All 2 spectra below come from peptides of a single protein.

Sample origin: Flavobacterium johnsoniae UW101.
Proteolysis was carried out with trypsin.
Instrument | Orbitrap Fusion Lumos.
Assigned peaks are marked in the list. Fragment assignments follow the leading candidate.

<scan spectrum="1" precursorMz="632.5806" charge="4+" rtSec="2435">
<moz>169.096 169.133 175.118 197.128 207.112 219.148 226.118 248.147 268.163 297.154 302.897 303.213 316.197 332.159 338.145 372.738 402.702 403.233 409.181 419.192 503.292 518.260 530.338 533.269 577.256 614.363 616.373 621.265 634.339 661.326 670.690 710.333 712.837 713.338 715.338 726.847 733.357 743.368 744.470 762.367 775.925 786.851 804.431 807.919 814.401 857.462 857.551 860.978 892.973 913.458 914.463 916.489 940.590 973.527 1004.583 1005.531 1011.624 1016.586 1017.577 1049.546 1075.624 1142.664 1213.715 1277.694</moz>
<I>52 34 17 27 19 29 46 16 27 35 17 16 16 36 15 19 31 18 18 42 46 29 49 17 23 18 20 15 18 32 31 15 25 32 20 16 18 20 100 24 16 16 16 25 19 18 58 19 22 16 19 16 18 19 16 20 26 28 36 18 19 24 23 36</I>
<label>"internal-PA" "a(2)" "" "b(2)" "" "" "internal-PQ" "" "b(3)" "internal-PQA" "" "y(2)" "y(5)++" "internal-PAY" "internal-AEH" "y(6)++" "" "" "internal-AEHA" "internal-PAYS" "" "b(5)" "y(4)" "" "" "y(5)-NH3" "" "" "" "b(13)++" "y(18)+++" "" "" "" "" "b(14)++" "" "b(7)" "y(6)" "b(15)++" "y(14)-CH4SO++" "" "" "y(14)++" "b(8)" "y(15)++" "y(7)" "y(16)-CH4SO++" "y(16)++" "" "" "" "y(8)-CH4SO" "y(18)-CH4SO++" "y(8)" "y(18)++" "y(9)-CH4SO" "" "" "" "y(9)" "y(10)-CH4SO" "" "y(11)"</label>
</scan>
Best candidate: VPAYSPQAVAEHAMAM[Oxidation]ILTLNRK
Probability correct: 98%

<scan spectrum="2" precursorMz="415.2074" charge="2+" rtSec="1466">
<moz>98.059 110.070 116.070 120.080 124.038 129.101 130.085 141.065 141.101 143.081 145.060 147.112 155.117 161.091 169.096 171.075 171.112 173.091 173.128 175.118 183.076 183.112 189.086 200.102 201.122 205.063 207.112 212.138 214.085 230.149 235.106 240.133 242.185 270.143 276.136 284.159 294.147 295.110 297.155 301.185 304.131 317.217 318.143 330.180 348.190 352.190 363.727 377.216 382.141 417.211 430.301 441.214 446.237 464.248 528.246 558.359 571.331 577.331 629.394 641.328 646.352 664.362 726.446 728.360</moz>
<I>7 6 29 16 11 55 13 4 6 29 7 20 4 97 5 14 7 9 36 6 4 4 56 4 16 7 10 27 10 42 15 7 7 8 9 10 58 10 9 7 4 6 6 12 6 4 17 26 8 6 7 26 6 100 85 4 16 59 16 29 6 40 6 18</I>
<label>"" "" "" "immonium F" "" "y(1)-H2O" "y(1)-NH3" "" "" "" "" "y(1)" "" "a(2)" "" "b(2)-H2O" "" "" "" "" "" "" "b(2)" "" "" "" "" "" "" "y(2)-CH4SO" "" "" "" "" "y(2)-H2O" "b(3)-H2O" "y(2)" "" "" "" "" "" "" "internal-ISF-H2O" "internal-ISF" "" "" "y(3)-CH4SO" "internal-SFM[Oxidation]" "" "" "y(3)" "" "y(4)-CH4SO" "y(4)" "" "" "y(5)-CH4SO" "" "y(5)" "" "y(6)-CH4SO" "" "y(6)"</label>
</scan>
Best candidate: TSISFM[Oxidation]K
Probability correct: 99%
Further peaks fit a co-eluting peptide: TPAQIGLK/2 at m/z 414.25, with 270.143: b(3), 317.217: y(3), 430.301: y(4), 558.359: y(5), 629.394: y(6), 726.446: y(7)

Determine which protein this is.
D-isomer specific 2-hydroxyacid dehydrogenase, NAD-binding (Fjoh_1917, A5FIM6).

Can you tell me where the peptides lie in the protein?
VPAYSPQAVAEHAMAMILTLNRK (98-120), TSISFMK (219-225).

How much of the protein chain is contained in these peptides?
Sequence coverage: 30/333 residues, 9%.